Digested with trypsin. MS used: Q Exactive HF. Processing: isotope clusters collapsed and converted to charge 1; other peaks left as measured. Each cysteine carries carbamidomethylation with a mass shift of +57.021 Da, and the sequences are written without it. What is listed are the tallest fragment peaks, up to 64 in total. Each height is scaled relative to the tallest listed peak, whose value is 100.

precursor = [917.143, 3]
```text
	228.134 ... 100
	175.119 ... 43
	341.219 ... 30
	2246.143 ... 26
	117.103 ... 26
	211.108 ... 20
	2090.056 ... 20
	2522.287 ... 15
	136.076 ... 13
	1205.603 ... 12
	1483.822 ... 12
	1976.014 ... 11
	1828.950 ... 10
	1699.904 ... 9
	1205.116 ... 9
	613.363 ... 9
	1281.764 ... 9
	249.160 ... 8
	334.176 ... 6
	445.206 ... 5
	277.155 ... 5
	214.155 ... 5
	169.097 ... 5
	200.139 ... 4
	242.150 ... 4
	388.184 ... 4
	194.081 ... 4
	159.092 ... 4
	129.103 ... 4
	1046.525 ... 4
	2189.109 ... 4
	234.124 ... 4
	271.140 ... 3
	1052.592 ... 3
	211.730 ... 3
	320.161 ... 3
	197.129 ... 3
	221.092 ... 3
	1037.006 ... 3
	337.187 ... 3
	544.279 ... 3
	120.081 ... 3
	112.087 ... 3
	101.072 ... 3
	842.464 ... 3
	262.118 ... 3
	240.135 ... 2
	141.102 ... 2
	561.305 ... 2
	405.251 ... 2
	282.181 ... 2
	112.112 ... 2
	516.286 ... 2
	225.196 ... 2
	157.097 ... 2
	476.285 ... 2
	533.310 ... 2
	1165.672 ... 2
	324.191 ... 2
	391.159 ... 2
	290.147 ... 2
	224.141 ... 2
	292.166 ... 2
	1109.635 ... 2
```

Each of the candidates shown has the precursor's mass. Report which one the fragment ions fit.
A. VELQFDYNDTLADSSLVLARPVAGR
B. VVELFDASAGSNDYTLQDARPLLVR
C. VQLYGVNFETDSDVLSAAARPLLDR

Option C: VQLYGVNFETDSDVLSAAARPLLDR.

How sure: 99%
Matched peaks: 101.072 is imm. Q; 112.087 is imm. R-NH3; 120.081 is imm. F; 129.103 is internal GV-CO; 136.076 is imm. Y; 157.097 is internal GV; 175.119 is y1; 200.139 is a2; 211.108 is b2-NH3; 214.155 is internal QL-CO; 221.092 is internal YG; 228.134 is b2; 234.124 is internal NF-CO; 242.150 is internal QL; 249.160 is internal LY-CO; 262.118 is internal NF; 271.140 is internal GVN; 277.155 is internal LY; 290.147 is y2; 320.161 is internal YGV; 324.191 is b3-NH3; 334.176 is internal LYG; 341.219 is b3; 391.159 is internal NFE; 533.310 is a5; 544.279 is b5-NH3; 561.305 is b5; 613.363 is y5; 1037.006 is y19-NH3++; 1052.592 is y10-NH3; 1165.672 is y11-NH3; 1205.116 is y22++; 1281.764 is y12; 1483.822 is y14; 1699.904 is y16; 1828.950 is y17; 1976.014 is y18; 2090.056 is y19; 2189.109 is y20; 2246.143 is y21; 2522.287 is y23